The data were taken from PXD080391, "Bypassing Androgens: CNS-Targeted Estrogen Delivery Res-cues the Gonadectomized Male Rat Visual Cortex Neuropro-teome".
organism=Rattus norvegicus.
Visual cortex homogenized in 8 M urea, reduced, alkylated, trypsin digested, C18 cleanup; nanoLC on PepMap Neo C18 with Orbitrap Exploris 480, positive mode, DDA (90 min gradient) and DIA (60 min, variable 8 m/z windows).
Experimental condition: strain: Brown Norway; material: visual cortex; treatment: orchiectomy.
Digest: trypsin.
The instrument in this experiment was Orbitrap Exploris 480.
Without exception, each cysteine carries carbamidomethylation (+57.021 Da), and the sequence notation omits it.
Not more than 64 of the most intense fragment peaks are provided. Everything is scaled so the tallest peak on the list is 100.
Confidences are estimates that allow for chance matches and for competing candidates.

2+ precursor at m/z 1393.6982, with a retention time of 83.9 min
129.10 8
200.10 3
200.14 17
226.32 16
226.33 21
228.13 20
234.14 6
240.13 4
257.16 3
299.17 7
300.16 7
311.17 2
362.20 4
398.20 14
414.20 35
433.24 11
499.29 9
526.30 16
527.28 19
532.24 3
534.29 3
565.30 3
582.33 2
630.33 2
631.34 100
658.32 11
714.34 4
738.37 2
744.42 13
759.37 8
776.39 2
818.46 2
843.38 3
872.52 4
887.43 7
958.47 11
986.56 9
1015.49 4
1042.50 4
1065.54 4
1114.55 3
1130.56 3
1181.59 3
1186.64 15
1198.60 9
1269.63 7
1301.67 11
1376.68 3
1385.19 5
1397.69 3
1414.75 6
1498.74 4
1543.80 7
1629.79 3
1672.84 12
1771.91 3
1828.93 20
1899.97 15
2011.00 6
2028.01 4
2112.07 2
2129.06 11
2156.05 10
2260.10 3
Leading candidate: NIADLMTQAGVEELDAENKIPTAQKS
Conf.: very strong
Formula: C117H196N32O44S | Error: +0.5 ppm | Matched intensity: 81% | Backbone bonds with an ion: 22 of 25 | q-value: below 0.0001 | Protein: Heat shock factor-binding protein 1 (Hsbp1, Q8K3X8) | Location: 51-76 | Measured neutral mass: 2785.382 Da | Order not shown by the fragments: N1-I2, A16-E17, K25-S26
Fragment matches: 200.10 is int(QA), 200.14 is a2, 228.13 is b2, 234.14 is y2, 257.16 is int(QK), 299.17 is b3, 300.16 is int(IAD), 362.20 is y3, 398.20 is int(PTAQ), 414.20 is b4, 433.24 is y4, 499.29 is a5, 526.30 is int(PTAQK), 527.28 is b5, 534.29 is y5, 630.33 is a6, 631.34 is y6, 658.32 is b6, 744.42 is y7, 759.37 is b7, 872.52 is y8, 887.43 is b8, 958.47 is b9, 986.56 is y9, 1015.49 is b10, 1114.55 is b11, 1130.56 is y21²⁺, 1186.64 is y11, 1301.67 is y12, 1385.19 is parent-NH3²⁺, 1414.75 is y13, 1543.80 is y14, 1672.84 is y15, 1771.91 is y16, 1828.93 is y17, 1899.97 is y18, 2011.00 is y19-NH3, 2028.01 is y19, 2129.06 is y20, 2156.05 is b20, 2260.10 is y21